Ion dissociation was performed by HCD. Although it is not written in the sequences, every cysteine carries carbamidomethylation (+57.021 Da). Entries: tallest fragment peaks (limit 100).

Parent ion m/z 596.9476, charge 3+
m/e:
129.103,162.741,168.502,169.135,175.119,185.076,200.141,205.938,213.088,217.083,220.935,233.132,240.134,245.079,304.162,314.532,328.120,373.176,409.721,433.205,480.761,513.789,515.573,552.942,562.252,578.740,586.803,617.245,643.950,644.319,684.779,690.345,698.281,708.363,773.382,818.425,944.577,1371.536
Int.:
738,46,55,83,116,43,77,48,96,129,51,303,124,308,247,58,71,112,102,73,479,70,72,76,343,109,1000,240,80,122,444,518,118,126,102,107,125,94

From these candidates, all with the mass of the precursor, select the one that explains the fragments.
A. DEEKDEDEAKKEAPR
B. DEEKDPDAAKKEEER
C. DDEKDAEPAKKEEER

Select B (DEEKDPDAAKKEEER).

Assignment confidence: 99%
Matched peaks: 175.119: y1, 304.162: y2, 433.205: y3, 562.252: y4, 690.345: y5, 409.721: y6++, 480.761: y8++, 586.803: y10++, 644.319: y11++, 708.363: y12++, 245.079: b2, 617.245: b5, 217.083: a2, 200.141: int. AK, 213.088: int. DP, 373.176: int. EKD